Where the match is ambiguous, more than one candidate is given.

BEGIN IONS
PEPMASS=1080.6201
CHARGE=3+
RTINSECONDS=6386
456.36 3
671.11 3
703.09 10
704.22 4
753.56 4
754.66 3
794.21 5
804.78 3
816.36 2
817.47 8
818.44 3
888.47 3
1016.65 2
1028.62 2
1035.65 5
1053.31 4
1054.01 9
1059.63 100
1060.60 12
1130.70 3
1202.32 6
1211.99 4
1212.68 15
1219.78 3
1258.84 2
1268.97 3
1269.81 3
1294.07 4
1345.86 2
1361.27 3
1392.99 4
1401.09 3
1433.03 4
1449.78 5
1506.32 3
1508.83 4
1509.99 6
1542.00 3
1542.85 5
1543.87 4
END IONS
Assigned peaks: 456.36 -> b2; 703.09 -> b11++; 817.47 -> b5; 818.44 -> b5 iso1; 1016.65 -> y5; 1130.70 -> y6; 1211.99 -> y19++; 1219.78 -> b9; 1258.84 -> y8; 1268.97 -> y20++; 1345.86 -> y9; 1392.99 -> y22++; 1433.03 -> b23++; 1508.83 -> y10
Peptide matches:
1. (+229.16)-IITM(+15.99)LPSSMNAVEVYSGANGILK(+229.16)K(+229.16): high
Modified residues: a TMT 6/10/11-plex tag on the N-terminus, oxidation on M4, a TMT 6/10/11-plex tag on K23 and a TMT 6/10/11-plex tag on K24; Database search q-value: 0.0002; Observed mass: 3238.838 Da; Residues the ladder does not order: I1-I2, T3-M4, P6-M9, N10-A11, V12-V14, G17-A18, G20-K23

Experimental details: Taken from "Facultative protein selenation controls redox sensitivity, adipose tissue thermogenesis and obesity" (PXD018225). Species sampled: Mus musculus. Tissue homogenized with TCEP and iodoacetamide or NEM alkylation, LysC/trypsin digestion, C18 SPE; nanoLC C18 180 min gradient, data-dependent MS/MS on Orbitrap (Fusion/Velos), some experiments with TMT SPS-MS3 quantitation. The proteins were cleaved with trypsin. MS/MS on LTQ Orbitrap Velos, fragmentation by CID. Low-resolution MS/MS; allow 0.5 m/z on fragment masses.